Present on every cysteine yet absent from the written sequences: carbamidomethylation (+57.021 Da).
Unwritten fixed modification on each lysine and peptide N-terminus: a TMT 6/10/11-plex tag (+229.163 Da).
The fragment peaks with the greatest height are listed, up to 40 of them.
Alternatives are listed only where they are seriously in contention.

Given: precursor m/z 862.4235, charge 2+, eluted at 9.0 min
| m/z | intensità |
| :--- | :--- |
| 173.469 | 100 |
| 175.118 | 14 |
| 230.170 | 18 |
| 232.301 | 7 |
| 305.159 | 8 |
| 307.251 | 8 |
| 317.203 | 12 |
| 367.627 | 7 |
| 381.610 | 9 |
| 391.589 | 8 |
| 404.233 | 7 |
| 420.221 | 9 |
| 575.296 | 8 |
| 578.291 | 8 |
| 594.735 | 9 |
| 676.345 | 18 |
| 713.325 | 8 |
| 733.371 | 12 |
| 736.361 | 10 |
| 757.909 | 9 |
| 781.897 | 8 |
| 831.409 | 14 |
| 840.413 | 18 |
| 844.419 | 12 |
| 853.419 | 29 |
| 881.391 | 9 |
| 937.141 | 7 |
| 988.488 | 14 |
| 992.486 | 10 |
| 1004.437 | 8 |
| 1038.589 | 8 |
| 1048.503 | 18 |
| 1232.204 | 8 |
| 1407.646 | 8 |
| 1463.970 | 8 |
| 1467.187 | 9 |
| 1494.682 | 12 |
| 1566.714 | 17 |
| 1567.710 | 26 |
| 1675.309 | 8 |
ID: SSGGGTGPGTGTGTGTSR
Confidence: 0.99
Alternatives: nothing close
Molecular formula: C64[13C]4H115N22[15N]O29 | Precursor error: -0.6 ppm | Intensity explained: 34% | Bonds covered: 9 of 17 | Organism: Chaetomium thermophilum
Annotation: precursor-H2O 2+ at 853.42; whole tag at 230.17; y12 at 1048.50; b6 at 676.35; y1 at 175.12; b10 at 988.49; b1 at 317.20; b7 at 733.37; y8 at 736.36; y4 at 420.22; y6 at 578.29; y17 at 1407.65; b5 at 575.30; b2 at 404.23

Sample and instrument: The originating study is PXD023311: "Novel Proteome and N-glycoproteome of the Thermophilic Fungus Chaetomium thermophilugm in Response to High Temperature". Organism(s): Thermochaetoides thermophila. Recorded for this sample: strain: CGMCC 3.17990; material: mycelium; medium: CCM medium; time: 3 days growth; temperature: 30, 50 and 55 °C mixed in one TMT set; fraction: 2. Proteolysis was carried out with trypsin. The measurements used Q Exactive Plus as the mass spectrometer and HCD for fragmentation.